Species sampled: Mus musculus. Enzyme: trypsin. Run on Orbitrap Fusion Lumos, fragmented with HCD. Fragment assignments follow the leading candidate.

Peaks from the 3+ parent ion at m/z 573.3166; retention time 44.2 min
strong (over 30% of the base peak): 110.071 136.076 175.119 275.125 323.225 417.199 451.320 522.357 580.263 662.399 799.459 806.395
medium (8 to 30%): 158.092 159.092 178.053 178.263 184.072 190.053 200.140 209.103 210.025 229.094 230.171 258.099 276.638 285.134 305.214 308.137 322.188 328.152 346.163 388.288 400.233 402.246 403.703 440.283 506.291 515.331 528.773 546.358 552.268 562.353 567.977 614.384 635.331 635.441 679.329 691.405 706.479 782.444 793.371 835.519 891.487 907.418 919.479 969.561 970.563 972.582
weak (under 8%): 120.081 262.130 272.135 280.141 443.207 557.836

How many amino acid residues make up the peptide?
12 residues.

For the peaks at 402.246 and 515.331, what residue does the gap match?
The gap comes to 113.085. The residue that fits is leucine or isoleucine (L/I), residue mass 113.084.

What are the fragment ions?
[(175.119, "y1 +R"), (402.246, "y3 +LN"), (515.331, "y4 +L"), (662.399, "y5 +F"), (799.459, "y6 +H"), (400.233, "y6²⁺"), (969.561, "y8 +GI"), (506.291, "b2 +(tmtpro)-NS"), (635.331, "b3 +E"), (806.395, "b5 +NG"), (919.479, "b6 +I"), (528.773, "b7²⁺ +H"), (158.092, "y1-NH3"), (272.135, "y2-NH3"), (891.487, "a6"), (110.071, "imm H"), (120.081, "imm F"), (305.214, "whole tag"), (970.563, "y8 isotope")]

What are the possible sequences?
(tmtpro)-NSENGIHFLLNR
Confidence in the match: 0.99

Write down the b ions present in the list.
b2, b3, b5, b6 and b7.